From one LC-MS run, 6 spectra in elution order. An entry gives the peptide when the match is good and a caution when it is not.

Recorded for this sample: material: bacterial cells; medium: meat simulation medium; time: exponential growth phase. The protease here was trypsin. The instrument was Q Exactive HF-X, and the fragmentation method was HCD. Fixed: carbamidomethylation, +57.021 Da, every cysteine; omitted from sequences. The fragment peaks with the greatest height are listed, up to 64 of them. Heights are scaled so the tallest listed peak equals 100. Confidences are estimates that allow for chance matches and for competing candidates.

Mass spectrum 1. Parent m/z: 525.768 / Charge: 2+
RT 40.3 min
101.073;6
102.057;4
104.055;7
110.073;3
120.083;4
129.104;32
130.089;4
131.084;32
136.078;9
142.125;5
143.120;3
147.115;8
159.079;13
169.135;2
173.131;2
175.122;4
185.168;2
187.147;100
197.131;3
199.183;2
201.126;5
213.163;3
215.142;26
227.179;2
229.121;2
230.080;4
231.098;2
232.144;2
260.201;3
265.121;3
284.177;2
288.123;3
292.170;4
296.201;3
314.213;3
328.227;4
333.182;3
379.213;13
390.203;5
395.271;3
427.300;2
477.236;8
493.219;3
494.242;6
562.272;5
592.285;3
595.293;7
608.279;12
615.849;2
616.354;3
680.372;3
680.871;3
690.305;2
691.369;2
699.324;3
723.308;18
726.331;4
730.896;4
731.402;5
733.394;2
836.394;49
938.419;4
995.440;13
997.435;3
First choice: TILDMSGGEK
Probability: 0.99
Fragment assignments: 147.115 -> y1+; 333.182 -> y3+; 390.203 -> y4+; 477.236 -> y5+; 608.279 -> y6+; 723.308 -> y7+; 836.394 -> y8+; 215.142 -> b2+; 328.227 -> b3+; 129.104 -> y1-H2O+; 130.089 -> y1-NH3+; 197.131 -> b2-H2O+; 187.147 -> a2+; 199.183 -> internal IL-CO; 201.126 -> internal LD-CO; 227.179 -> internal IL; 229.121 -> internal LD; 102.057 -> Imm-E; 104.055 -> Imm-M

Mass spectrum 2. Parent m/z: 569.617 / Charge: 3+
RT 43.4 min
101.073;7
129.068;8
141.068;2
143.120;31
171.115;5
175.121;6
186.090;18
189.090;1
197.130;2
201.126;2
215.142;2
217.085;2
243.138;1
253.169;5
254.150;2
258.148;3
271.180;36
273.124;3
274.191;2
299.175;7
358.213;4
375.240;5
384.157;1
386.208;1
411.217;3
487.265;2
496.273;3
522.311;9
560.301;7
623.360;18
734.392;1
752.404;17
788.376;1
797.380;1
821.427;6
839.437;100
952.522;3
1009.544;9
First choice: IESDHTYETLLEEK
Probability: 0.60
Fragment assignments: 797.380 -> y13++; 243.138 -> b2+; 258.148 -> y2-H2O+; 788.376 -> y13-H2O++; 215.142 -> a2+

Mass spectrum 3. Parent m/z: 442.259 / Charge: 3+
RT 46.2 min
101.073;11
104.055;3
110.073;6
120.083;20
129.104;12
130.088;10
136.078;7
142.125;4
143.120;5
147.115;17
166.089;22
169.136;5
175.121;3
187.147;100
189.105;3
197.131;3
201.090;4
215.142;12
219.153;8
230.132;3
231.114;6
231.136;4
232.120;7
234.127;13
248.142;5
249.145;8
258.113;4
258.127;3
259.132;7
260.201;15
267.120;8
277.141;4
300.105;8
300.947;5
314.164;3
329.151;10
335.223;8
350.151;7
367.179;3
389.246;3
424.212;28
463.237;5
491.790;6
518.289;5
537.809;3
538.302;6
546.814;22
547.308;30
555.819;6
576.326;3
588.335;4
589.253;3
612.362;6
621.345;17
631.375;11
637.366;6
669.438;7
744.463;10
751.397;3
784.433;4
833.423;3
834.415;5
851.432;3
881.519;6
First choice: TIQTHLLEELK
Probability: 0.99
Fragment assignments: 147.115 -> y1+; 260.201 -> y2+; 389.246 -> y3+; 518.289 -> y4+; 631.375 -> y5+; 744.463 -> y6+; 881.519 -> y7+; 491.790 -> y8++; 555.819 -> y9++; 612.362 -> y10++; 215.142 -> b2+; 129.104 -> y1-H2O+; 130.088 -> y1-NH3+; 546.814 -> y9-H2O++; 547.308 -> y9-NH3++; 197.131 -> b2-H2O+; 187.147 -> a2+; 367.179 -> internal QTH; 101.073 -> Imm-Q; 110.073 -> Imm-H

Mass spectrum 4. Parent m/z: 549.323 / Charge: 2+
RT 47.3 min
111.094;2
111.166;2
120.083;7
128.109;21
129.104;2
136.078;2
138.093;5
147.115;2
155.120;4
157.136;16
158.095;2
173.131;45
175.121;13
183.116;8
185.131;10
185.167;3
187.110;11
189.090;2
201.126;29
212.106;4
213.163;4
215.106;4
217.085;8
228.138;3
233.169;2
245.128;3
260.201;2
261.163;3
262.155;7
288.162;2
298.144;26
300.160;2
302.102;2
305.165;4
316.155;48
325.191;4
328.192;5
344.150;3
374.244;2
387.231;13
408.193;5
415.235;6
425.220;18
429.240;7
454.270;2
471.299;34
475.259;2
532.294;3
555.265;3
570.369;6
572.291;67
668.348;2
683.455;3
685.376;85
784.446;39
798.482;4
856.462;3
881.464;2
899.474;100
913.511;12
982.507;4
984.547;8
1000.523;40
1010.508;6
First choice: IADDLVPNIK
Probability: 0.90
Fragment assignments: 147.115 -> y1+; 260.201 -> y2+; 374.244 -> y3+; 471.299 -> y4+; 570.369 -> y5+; 683.455 -> y6+; 798.482 -> y7+; 913.511 -> y8+; 984.547 -> y9+; 185.131 -> b2+; 300.160 -> b3+; 129.104 -> y1-H2O+; 454.270 -> y4-NH3+; 157.136 -> a2+

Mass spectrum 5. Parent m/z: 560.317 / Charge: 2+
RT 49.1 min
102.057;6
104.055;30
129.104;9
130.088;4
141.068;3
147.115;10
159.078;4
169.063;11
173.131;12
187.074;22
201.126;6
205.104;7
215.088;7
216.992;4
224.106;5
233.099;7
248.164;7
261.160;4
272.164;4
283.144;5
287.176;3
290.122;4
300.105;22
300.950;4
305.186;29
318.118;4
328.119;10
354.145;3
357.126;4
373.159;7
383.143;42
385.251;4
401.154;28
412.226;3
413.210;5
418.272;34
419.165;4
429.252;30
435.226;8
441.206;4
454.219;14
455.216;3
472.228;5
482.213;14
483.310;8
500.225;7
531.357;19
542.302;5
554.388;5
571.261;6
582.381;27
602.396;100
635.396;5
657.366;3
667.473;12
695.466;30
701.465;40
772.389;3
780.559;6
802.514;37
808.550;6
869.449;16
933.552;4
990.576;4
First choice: EGMTVAILGTK
Probability: 0.99
Fragment assignments: 147.115 -> y1+; 248.164 -> y2+; 305.186 -> y3+; 418.272 -> y4+; 531.357 -> y5+; 602.396 -> y6+; 701.465 -> y7+; 802.514 -> y8+; 933.552 -> y9+; 990.576 -> y10+; 187.074 -> b2+; 318.118 -> b3+; 419.165 -> b4+; 129.104 -> y1-H2O+; 130.088 -> y1-NH3+; 287.176 -> y3-H2O+; 169.063 -> b2-H2O+; 300.105 -> b3-H2O+; 401.154 -> b4-H2O+; 500.225 -> b5-H2O+; 571.261 -> b6-H2O+; 102.057 -> a1+; 159.078 -> a2+; 290.122 -> a3+; 173.131 -> internal TV-CO; 201.126 -> internal TV; 205.104 -> internal MT-CO; 215.088 -> internal MT-H2O; 233.099 -> internal MT; 272.164 -> internal TVA; 385.251 -> internal TVAI; 104.055 -> Imm-M

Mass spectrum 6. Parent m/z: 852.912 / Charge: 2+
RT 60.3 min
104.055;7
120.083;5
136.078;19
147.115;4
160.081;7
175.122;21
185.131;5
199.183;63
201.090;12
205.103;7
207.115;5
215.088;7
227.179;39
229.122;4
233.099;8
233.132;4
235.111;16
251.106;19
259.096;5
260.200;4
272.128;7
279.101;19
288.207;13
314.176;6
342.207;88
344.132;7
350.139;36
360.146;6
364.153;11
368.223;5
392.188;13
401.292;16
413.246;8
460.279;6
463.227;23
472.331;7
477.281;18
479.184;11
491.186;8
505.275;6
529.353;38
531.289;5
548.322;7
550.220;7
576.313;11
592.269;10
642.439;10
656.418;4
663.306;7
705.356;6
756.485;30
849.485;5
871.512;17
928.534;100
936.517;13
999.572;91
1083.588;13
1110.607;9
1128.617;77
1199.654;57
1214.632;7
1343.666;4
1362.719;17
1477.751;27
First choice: MTEEMFSFEIAELK
Probability: 0.90
Fragment assignments: 147.115 -> y1+; 260.200 -> y2+; 460.279 -> y4+; 849.485 -> y7+; 936.517 -> y8+; 1083.588 -> y9+; 1214.632 -> y10+; 1343.666 -> y11+; 233.099 -> b2+; 491.186 -> b4+; 215.088 -> b2-H2O+; 344.132 -> b3-H2O+; 205.103 -> a2+; 104.055 -> Imm-M; 120.083 -> Imm-F
Probable co-eluting peptide: LLDYAEAGDNIGALLR (2+, m/z 852.46): 175.122 -> y1+; 227.179 -> b2+; 288.207 -> y2+; 342.207 -> b3+; 401.292 -> y3+; 472.331 -> y4+; 505.275 -> b4+; 529.353 -> y5+; 576.313 -> b5+; 642.439 -> y6+; 705.356 -> b6+; 756.485 -> y7+; 871.512 -> y8+; 928.534 -> y9+; 999.572 -> y10+; 1128.617 -> y11+; 1199.654 -> y12+; 1362.719 -> y13+; 1477.751 -> y14+